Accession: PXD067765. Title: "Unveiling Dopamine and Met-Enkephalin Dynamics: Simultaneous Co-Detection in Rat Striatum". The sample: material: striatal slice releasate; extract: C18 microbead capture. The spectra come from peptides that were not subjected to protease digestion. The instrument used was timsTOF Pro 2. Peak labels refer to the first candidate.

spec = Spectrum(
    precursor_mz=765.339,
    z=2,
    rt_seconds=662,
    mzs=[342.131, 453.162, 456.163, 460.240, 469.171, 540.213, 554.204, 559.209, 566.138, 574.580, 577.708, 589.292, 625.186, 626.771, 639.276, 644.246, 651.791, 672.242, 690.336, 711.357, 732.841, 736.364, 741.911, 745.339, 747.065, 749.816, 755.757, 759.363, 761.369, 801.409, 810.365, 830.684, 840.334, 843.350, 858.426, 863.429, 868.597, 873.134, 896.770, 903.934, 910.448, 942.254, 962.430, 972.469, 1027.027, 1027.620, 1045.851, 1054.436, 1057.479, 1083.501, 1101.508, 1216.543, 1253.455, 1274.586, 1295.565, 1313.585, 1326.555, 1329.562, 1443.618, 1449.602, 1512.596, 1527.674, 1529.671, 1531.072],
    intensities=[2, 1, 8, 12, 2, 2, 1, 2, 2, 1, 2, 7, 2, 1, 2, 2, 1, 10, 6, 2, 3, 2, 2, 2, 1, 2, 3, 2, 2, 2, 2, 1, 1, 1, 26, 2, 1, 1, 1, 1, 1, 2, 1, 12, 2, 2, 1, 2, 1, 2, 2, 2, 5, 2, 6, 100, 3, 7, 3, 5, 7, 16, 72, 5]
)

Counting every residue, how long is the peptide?
14 amino acid residues.

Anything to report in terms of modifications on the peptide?
No.

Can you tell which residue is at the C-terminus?
T (threonine).

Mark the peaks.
[(1313.585, "y12"), (1529.671, "parent"), (858.426, "y8"), (972.469, "y9"), (672.242, "b6"), (456.163, "int(PDEN)"), (589.292, "y5"), (1295.565, "y12-H2O"), (690.336, "y6"), (761.369, "y7"), (644.246, "a6"), (342.131, "int(EPD)"), (1216.543, "y11"), (1101.508, "y10"), (1083.501, "y10-H2O"), (840.334, "b8")]

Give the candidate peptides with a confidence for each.
SEPDENPATEPRST
Match confidence: confident, 99%

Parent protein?
Hepatic and glial cell adhesion molecule (Hepacam, A0A8I6B3X3), residues 321 to 334.

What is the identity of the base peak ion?
The identity of the m/z 1313.585 peak is y12: the last 12 residues (PDENPATEPRST), charge 1+.

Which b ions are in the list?
b6 and b8.

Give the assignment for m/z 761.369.
Identity of m/z 761.369: y7 - the last 7 residues (ATEPRST), charge 1+.